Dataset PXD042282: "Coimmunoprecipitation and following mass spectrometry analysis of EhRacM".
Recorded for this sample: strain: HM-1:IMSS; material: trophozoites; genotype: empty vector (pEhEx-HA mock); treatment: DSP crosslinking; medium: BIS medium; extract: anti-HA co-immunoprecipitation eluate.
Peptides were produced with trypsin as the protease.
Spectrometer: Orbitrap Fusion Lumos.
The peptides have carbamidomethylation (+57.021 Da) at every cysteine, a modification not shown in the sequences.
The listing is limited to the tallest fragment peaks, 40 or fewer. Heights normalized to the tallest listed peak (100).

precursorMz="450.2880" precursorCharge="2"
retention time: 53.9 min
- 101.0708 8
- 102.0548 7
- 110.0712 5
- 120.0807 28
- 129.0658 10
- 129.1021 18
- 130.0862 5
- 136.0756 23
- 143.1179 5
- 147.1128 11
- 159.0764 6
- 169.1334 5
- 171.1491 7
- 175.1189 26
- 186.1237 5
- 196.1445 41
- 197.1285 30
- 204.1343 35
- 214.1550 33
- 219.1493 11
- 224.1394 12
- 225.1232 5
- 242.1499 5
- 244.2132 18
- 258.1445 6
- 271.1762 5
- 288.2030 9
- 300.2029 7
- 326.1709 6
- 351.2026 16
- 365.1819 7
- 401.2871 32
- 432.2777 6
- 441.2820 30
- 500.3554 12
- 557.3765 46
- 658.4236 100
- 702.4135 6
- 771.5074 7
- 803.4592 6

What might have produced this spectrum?
QITGVLLR
Reliability: high, 99%

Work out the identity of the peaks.
a1 at 101.0708; int TG at 159.0764; y1 at 175.1189; a2 at 214.1550; b2-H2O at 224.1394; b2-NH3 at 225.1232; b2 at 242.1499; int TGV at 258.1445; y2-NH3 at 271.1762; y2 at 288.2030; b3-NH3 at 326.1709; y3 at 401.2871; p-H2O(2+) at 441.2820; y4 at 500.3554; y5 at 557.3765; y6 at 658.4236; y7 at 771.5074

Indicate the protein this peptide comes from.
HEAT repeat domain containing protein (EHI_097470, C4M930), residues 57 to 64.

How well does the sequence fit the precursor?
Calculation gives m/z 450.2873, hence an error of +1.6 ppm.

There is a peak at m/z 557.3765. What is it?
m/z 557.3765 is identified as y5, representing the last 5 residues (GVLLR), charge 1+.